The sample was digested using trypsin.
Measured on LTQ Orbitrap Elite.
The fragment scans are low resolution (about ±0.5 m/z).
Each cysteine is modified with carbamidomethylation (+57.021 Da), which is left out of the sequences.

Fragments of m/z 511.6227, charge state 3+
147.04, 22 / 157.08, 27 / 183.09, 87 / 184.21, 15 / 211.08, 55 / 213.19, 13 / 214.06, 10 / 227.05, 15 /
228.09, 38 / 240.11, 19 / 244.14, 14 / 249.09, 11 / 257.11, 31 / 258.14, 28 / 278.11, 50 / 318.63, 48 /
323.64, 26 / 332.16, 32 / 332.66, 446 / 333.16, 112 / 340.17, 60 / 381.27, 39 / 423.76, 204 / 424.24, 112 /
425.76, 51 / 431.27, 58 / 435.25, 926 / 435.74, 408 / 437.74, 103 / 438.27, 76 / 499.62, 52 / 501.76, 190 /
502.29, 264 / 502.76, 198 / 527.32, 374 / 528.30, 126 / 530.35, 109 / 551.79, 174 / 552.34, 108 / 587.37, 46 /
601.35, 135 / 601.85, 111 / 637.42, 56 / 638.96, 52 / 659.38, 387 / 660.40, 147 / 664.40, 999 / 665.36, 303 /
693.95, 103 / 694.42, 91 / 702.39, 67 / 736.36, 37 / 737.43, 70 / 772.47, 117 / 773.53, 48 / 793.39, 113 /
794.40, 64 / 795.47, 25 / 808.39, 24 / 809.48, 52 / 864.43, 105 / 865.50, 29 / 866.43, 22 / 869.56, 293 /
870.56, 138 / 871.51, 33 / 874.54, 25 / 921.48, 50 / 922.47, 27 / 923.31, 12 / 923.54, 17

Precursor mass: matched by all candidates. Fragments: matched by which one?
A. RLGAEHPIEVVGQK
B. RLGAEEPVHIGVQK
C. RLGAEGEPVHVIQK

Pick A, RLGAEHPIEVVGQK. Series b and y, matched ions: 18 for A, 5 for B and 4 for C.

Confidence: 99%
Annotation: {"b6": 664.40, "y8++": 435.25, "b6++": 332.66, "y6": 659.38, "b5": 527.32, "b6 isotope": 665.36, "y8": 869.56, "b9++": 502.29, "b10++": 551.79, "y6 isotope": 660.40, "y8 isotope": 870.56, "b11++": 601.35, "b5 isotope": 528.30, "y7": 772.47, "y5": 530.35, "b13++": 693.95, "b8++": 437.74, "y4": 431.27, "y7 isotope": 773.53, "y3": 332.16, "b8": 874.54, "y1": 147.04}